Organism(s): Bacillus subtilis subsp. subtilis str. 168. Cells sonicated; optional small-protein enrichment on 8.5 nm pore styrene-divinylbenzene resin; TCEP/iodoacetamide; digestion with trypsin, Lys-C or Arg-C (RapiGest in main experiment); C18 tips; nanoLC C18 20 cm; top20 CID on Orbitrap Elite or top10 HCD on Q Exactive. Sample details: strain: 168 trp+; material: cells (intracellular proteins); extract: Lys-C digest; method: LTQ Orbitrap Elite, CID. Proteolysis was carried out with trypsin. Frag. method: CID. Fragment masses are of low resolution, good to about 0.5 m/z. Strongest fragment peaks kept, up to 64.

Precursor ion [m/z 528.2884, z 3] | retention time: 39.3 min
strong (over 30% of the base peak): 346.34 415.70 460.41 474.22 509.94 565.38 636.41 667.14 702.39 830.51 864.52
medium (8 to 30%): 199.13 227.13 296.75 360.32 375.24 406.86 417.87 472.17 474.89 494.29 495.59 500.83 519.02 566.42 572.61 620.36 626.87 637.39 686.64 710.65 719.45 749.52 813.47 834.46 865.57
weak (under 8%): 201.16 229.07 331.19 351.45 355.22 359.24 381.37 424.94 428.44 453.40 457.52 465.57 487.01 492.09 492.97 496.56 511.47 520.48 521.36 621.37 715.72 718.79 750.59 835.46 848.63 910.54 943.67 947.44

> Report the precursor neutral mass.
First m/z − 1.00728, then × 3: 1581.843 Da.

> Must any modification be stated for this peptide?
No reportable modification.

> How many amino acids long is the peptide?
Residues: 14.

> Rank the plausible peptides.
YSNRVVDLAAYIAK (very strong)

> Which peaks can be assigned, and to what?
ion	m/z
y_3	331.19
y_4	494.29
y_5	565.38
y_6	636.41
y_7	749.52
y_7++	375.24
y_8	864.52
y_12++	667.14
y_13++	710.65
b_5	620.36
b_6	719.45
b_6++	360.32
b_7	834.46
b_7++	417.87
b_8	947.44
b_9++	509.94
b_11++	626.87
y_2-NH3	201.16
b_6-NH3	702.39
b_9-H2O++	500.83
b_8++ or y_13+++	474.22
y_5 13C	566.42
b_5 13C	621.37
y_6 13C	637.39
y_7 13C	750.59
b_7 13C	835.46
y_8 13C	865.57

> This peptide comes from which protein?
Glyceraldehyde-3-phosphate dehydrogenase 1 (gapA, P09124), residues 319 to 332.

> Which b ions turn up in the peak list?
b5, b6, b7, b8, b9 and b11.